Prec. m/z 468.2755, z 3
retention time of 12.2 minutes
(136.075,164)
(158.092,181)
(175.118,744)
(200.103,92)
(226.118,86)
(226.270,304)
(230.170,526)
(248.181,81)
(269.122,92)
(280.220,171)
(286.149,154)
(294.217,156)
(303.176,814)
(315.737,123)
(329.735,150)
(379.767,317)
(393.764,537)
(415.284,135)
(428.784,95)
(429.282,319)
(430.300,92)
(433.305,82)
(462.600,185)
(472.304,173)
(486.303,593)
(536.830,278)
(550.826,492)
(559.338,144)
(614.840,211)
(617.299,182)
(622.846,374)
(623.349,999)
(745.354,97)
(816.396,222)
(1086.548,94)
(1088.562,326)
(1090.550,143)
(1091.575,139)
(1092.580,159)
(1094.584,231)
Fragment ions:
- y1 +R, 175.118
- y2 +Q, 303.176
- y5 +ANE, 617.299
- y6 +Q, 745.354
- y7 +A, 816.396
- b1++ +(tmt)-K(tmt), 294.217
- b2++ +A, 329.735
- b3++ +Q, 393.764
- b4++ +A, 429.282
- b5++ +N, 486.303
- b6++ +E, 550.826
- y1-NH3, 158.092
- y2-NH3, 286.149
- precursor-NH3+++, 462.600
- int AQ, 200.103
- intact tag, 230.170
Possible identities:
1. (tmt)-K(tmt)AQANEQR (high, 99%)
Modifications: a TMT 6/10/11-plex tag on the N-terminus and a TMT 6/10/11-plex tag on K1 | Formula: C53[13C]8H105N17[15N]2O18 | Error: -3.4 ppm | Share of listed intensity explained: 52% | Backbone bonds with an ion: 7 of 7 | Source protein: Huntingtin-interacting protein 1 (HIP1, O00291) | Residues: 460-467 | Organism: Homo sapiens

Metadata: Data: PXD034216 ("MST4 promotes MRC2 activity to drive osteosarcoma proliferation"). Biological source: Homo sapiens. Sample details: strain: SaOS-2; material: osteosarcoma cells; tmt mix: MST4 overexpression and empty vector control, three replicates each. The peptides result from digestion with trypsin. Setup: Orbitrap Fusion, HCD.